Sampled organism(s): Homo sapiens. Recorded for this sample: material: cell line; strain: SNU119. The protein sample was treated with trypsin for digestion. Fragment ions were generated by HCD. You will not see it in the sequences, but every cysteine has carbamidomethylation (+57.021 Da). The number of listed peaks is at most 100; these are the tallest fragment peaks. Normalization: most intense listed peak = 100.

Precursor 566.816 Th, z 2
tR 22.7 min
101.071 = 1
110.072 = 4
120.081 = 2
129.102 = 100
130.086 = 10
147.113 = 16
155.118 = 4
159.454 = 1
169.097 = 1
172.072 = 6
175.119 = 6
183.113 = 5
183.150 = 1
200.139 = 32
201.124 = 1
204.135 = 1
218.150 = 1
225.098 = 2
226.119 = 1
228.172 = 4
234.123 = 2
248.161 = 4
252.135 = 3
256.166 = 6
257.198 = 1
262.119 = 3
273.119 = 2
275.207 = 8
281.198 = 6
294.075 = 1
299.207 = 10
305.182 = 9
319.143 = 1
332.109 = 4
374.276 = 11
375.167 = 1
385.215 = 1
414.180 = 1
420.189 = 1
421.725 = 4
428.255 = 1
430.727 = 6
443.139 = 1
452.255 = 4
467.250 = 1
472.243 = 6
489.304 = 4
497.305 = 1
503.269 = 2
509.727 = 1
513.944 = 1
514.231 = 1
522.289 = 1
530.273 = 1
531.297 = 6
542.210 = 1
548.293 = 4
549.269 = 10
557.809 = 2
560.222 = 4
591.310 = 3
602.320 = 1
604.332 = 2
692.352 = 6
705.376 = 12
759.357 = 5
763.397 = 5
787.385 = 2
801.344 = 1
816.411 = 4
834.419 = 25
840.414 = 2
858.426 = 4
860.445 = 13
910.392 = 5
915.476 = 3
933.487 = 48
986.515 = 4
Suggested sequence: AKVETDDVKK (99%)
Backbone bonds with an ion: 9 of 9
Protein: CD2-associated protein (CD2AP, Q9Y5K6)
Protein positions: 571-580
Protein's organism: Homo sapiens
Observed mass: 1131.617 Da
Ions assigned: y1-18 at 129.102, y1-17 at 130.086, y1 at 147.113, b2-17 at 183.113, b2 at 200.139, internal KV at 228.172, y2-18 at 257.198, y2 at 275.207, b3-18 at 281.198, b3 at 299.207, internal TDD at 332.109, y3 at 374.276, b4 at 428.255, y8(2+) at 467.250, y4 at 489.304, y9-18(2+) at 522.289, y9(2+) at 531.297, parent-18(2+) at 557.809, y5 at 604.332, y6 at 705.376, b7 at 759.357, y7-18 at 816.411, y7 at 834.419, b8-18 at 840.414, b8 at 858.426, y8-18 at 915.476, y8 at 933.487, b9 at 986.515